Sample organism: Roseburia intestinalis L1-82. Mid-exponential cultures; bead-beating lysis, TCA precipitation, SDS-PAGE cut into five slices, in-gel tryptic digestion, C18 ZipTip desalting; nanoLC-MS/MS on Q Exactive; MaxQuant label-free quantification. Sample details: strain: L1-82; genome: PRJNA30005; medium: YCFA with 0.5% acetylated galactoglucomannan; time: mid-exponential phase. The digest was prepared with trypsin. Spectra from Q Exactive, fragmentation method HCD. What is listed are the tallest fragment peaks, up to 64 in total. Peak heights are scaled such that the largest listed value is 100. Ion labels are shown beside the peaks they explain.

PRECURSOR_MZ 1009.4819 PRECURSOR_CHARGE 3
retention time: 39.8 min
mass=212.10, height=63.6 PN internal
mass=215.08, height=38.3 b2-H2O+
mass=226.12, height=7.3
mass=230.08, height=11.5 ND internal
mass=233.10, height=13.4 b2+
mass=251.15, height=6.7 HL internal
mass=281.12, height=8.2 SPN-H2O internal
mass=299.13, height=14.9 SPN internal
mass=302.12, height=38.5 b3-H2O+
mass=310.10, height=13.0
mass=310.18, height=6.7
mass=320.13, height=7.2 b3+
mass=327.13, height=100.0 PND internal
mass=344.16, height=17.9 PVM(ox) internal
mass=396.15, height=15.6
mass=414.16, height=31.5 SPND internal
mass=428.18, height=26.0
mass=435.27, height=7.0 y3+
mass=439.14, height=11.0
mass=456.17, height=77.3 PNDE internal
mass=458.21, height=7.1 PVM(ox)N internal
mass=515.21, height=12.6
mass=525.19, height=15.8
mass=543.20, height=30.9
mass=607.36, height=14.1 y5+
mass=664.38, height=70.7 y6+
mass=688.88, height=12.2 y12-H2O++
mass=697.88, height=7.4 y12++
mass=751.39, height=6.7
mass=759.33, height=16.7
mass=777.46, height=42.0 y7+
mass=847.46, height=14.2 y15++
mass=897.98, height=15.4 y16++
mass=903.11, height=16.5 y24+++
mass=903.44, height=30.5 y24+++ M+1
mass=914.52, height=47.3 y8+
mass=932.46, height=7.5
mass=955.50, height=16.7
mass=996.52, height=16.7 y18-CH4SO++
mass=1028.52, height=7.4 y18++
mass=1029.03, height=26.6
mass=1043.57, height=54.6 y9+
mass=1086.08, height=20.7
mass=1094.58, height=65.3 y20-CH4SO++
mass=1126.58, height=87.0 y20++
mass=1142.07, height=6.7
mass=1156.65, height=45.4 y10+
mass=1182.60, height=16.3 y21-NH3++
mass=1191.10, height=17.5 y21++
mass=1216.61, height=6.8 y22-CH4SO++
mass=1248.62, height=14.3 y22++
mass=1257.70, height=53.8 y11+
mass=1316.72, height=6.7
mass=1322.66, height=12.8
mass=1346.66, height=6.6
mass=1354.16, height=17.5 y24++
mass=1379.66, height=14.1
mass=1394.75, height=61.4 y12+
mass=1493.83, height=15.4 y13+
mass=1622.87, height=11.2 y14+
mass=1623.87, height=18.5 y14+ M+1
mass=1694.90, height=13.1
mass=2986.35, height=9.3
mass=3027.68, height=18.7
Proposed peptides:
1) MTSPNDEPVM(ox)NTAEVHTIEHLGATFLR 99%
Mods: oxidation on M10; Elemental formula: C129H204N36O44S2; Error: -1.2 ppm; Share of listed intensity explained: 79%; Cleavages seen: 19 of 26; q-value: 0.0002; Neutral mass: 3025.424 Da; Order not fixed by the main ion series: M1-T2, P4-N5, P8-V9, M10-N11, A23-T24, F25-R27